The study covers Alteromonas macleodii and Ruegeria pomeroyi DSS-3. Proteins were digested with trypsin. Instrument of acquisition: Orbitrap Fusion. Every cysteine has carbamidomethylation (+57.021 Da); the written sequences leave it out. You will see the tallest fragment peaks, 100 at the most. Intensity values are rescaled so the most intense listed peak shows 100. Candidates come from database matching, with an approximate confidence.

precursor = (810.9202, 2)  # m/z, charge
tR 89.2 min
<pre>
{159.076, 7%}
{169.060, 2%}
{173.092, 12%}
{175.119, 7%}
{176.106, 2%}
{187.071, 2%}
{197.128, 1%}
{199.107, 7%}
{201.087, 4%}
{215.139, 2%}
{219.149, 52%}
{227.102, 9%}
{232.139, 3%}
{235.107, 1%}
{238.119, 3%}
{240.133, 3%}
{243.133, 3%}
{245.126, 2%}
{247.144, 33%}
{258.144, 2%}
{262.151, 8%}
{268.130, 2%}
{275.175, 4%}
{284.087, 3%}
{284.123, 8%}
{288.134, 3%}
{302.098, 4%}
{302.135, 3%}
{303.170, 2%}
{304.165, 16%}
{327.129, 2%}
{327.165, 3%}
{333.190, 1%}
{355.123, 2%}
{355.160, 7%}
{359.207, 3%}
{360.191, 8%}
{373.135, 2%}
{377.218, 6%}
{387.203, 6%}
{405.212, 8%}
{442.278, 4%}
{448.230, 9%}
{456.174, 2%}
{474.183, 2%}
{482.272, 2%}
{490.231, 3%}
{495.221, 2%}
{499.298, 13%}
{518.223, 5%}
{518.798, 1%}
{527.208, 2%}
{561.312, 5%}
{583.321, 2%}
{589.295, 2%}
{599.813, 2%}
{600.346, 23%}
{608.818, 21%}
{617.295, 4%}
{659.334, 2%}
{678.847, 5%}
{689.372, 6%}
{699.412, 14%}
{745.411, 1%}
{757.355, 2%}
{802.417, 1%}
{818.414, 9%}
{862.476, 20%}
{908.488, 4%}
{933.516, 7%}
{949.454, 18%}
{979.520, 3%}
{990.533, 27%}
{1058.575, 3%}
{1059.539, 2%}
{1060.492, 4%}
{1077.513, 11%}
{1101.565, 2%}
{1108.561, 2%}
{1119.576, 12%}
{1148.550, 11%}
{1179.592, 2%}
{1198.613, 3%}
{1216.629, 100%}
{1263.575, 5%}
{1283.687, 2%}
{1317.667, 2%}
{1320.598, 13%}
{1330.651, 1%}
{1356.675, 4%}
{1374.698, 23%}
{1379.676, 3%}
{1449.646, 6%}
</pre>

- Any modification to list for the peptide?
  No modification to report.

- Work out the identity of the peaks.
  175.119: y1, 232.139: y2, 442.278: y4, 499.298: y5, 600.346: y6, 699.412: y7, 862.476: y8, 933.516: y9, 990.533: y10, 1119.576: y11, 1216.629: y12, 608.818: y12++, 1317.667: y13, 1374.698: y14, 247.144: b2, 304.165: b3, 405.212: b4, 482.272: y5-NH3, 583.321: y6-NH3, 1101.565: y11-H2O, 1198.613: y12-H2O, 599.813: y12-H2O++, 1356.675: y14-H2O, 678.847: y14-H2O++, 387.203: b4-H2O, 219.149: a2, 377.218: a4, 159.076: internal GT, 169.060: internal EG-H2O, 187.071: internal EG, 199.107: internal TP, 227.102: internal PE, 235.107: internal AY, 240.133: internal VGT-H2O, 258.144: internal VGT, 284.123: internal PEG, 355.160: internal PEGA, 518.223: internal PEGAY, 617.295: internal PEGAYV

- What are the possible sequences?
  FVGTPEGAYVTGPLGR
Conf.: confident, 99%
Probable second peptide in the scan: TAEGDAQMEQLWSR/2 at m/z 811.36, with 173.092: b2, 262.151: y2, 302.135: b3, 448.230: y3, 474.183: b5, 561.312: y4, 689.372: y5, 818.414: y6, 949.454: y7, 1077.513: y8, 1148.550: y9, 1263.575: y10, 1320.598: y11, 1449.646: y12